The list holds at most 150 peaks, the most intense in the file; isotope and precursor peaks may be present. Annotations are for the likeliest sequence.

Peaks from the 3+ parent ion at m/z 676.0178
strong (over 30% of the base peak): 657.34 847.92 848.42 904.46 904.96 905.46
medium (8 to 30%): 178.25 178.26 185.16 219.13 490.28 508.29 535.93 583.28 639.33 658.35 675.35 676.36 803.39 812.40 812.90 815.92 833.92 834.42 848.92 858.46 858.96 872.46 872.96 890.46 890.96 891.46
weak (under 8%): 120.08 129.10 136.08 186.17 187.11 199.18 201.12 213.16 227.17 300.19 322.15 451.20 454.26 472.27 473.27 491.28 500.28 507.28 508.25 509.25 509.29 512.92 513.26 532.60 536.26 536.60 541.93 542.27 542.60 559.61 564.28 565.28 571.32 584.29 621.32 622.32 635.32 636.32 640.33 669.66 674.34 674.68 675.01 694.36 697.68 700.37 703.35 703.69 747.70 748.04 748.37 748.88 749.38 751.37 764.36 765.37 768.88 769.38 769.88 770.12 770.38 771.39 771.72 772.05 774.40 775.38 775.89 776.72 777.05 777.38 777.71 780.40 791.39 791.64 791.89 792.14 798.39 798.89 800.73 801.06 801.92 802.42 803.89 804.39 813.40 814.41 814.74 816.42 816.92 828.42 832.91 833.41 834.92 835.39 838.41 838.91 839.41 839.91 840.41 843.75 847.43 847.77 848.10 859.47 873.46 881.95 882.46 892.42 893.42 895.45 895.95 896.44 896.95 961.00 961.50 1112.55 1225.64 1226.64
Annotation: 219.13 -> y2 | 583.28 -> b5 | 751.37 -> b7 | 838.41 -> b8 | 768.88 -> b14(2+) | 812.40 -> b15(2+) | 847.92 -> b16(2+) | 904.46 -> b17(2+) | 961.00 -> b18(2+) | 201.12 -> y2-H2O | 771.39 -> y15-NH3(2+) | 703.35 -> b13-NH3(2+) | 803.39 -> b15-H2O(2+) | 839.41 -> b16-NH3(2+) | 895.45 -> b17-H2O(2+) | 895.95 -> b17-NH3(2+) | 199.18 -> internal LI-CO | 227.17 -> internal LI | 584.29 -> b5 M+1 | 769.38 -> b14(2+) M+1 | 769.88 -> b14(2+) M+2 | 770.38 -> b14(2+) M+3 | 803.89 -> b15-H2O(2+) M+1 | 804.39 -> b15-H2O(2+) M+2 | 812.90 -> b15(2+) M+1 | 813.40 -> b15(2+) M+2 | 839.91 -> b16-NH3(2+) M+1 | 840.41 -> b16-NH3(2+) M+2 | 848.42 -> b16(2+) M+1 | 848.92 -> b16(2+) M+2 | 896.44 -> b17-NH3(2+) M+1 | 896.95 -> b17-NH3(2+) M+2 | 904.96 -> b17(2+) M+1 | 905.46 -> b17(2+) M+2 | 961.50 -> b18(2+) M+1
Peptide matches:
- VPDRDPASPLRM[Oxidation]ANSALIS - 90%
Mods: oxidation on M12; Formula: C85H144N26O29S; Calculated monoisotopic mass: 2025.0313 Da; Precursor mass error: +0.1 ppm; Explained intensity: 44%; Bond coverage: 8 of 18; Stretches of unproven order: V1-D5, P6-A7, P9-N14

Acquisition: Taxon: Homo sapiens. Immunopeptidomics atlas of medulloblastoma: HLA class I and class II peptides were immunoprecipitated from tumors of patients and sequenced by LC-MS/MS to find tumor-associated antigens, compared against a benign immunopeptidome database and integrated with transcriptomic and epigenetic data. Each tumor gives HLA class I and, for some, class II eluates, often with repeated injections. Recorded for this sample: material: brain tumor tissue; clinical group: medulloblastoma; extract: HLA class II immunoprecipitation (Tü39 and L243). Data were acquired on peptides that had not been treated with a protease. These are HCD spectra acquired on Orbitrap Fusion Lumos.